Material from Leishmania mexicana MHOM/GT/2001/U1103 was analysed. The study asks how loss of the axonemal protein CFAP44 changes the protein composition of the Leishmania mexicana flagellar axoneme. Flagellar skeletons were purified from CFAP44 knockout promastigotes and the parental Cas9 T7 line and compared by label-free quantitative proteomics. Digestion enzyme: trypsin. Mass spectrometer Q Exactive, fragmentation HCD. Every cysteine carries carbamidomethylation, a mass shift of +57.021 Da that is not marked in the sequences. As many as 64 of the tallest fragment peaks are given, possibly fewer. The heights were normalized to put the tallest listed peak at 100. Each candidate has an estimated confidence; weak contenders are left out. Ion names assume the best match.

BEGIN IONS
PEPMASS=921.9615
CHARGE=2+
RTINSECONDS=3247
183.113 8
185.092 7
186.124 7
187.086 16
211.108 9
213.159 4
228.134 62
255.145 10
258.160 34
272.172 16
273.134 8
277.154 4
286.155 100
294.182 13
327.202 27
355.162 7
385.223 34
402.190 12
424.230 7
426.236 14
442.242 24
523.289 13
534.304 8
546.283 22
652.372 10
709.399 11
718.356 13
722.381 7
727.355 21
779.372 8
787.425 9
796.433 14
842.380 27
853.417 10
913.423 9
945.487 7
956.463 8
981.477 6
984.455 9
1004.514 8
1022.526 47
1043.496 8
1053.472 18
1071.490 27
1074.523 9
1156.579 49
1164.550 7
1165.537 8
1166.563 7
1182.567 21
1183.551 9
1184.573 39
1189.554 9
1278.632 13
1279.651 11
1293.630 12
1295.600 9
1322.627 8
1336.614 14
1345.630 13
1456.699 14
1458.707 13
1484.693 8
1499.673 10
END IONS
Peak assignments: 442.242 = y4+; 652.372 = y6+; 709.399 = y7+; 796.433 = y8+; 1022.526 = y10+; 1182.567 = y11+; 1345.630 = y12+; 1458.707 = y13+; 286.155 = b2+; 385.223 = b3+; 424.230 = y4-H2O+; 1004.514 = y10-H2O+; 1164.550 = y11-H2O+; 1165.537 = y11-NH3+; 258.160 = a2+
Sequence: VWVLYCPESGPLHGTK
P(correct): 0.99
Chemical formula: C85H127N21O23S
Matched intensity: 34%
Precursor neutral mass: 1841.908 Da
Residues whose order the peaks leave open: V1-W2, P7-E8, P11-L12, H13-K16